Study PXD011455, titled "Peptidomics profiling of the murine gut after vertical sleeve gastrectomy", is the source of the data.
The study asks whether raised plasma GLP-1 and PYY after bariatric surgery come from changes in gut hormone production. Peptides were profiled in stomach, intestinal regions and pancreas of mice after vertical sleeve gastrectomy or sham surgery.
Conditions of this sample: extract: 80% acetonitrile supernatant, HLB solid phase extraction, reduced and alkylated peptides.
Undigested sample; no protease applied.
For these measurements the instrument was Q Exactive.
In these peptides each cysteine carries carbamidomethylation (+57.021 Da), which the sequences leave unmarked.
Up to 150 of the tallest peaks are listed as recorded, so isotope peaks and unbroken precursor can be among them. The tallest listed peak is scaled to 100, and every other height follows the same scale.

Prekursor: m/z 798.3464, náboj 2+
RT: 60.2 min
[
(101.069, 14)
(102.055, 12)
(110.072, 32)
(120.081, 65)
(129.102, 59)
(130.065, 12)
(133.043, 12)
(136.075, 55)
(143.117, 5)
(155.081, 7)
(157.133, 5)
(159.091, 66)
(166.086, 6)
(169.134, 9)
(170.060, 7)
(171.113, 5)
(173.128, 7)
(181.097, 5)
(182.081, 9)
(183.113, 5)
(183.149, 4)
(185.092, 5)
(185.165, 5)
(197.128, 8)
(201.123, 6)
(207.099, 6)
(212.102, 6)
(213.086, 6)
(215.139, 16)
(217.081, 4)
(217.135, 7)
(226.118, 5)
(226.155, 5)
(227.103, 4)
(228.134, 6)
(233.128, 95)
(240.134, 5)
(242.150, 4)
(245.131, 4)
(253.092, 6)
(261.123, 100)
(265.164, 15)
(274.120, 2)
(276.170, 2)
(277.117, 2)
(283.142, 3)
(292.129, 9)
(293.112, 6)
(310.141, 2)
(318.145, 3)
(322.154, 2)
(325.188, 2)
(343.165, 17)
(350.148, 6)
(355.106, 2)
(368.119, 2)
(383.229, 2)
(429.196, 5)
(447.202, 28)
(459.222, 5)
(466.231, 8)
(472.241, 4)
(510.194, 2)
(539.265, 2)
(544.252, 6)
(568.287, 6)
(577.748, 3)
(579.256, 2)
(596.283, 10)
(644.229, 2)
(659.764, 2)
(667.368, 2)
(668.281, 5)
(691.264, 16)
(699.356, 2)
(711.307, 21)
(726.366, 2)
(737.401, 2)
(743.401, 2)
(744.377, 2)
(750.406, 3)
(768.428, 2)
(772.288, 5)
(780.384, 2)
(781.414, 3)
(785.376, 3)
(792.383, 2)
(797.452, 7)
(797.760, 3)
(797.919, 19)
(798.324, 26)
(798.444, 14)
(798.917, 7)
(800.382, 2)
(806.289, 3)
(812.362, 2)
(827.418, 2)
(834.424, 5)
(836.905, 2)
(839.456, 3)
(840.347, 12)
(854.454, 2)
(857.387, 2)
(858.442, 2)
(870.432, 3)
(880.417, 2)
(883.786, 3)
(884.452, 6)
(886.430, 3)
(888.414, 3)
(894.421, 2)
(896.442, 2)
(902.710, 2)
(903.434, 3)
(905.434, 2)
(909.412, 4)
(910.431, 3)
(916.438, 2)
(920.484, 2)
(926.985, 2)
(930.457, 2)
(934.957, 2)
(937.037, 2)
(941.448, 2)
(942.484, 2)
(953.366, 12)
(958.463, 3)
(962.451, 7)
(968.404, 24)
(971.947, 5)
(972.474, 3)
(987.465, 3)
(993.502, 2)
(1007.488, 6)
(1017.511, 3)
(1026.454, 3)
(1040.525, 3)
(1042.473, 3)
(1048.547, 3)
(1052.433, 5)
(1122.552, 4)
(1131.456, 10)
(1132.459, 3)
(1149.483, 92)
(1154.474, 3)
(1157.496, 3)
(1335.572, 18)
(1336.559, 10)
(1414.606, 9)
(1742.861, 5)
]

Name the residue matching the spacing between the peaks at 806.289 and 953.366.
It works out to 147.077, which fits phenylalanine (F) (residue mass 147.068).

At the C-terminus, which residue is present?
Y, that is, tyrosine.

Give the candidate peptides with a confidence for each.
- PYWPVFDHDEQY (confidence 99%)

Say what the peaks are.
Q immonium at 101.069; E immonium at 102.055; H immonium at 110.072; F immonium at 120.081; Y immonium at 136.075; W immonium at 159.091; PV-CO internal at 169.134; y1 at 182.081; PV internal at 197.128; a2 at 233.128; DH internal at 253.092; b2 at 261.123; y2-H2O at 292.129; y2-NH3 at 293.112; y2 at 310.141; YW-CO internal at 322.154; YW internal at 350.148; DHD internal at 368.119; b3-H2O at 429.196; b3 at 447.202; PVFD internal at 459.222; HDEQ internal at 510.194; b4 at 544.252; b9++ at 579.256; PVFDH internal at 596.283; y10-NH3++ at 659.764; y10++ at 668.281; y5 at 691.264; PVFDHD internal at 711.307; y6 at 806.289; b7 at 905.434; y7 at 953.366; b8 at 1042.473; y8 at 1052.433; y9-H2O at 1131.456; y9-H2O iso1 at 1132.459; y9 at 1149.483; b9 at 1157.496; y10 at 1335.572; b11 at 1414.606

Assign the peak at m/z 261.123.
The ion b2 accounts for m/z 261.123: the first 2 residues (PY), charge 1+.

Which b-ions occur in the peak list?
b2, b3, b4, b7, b8, b9 and b11.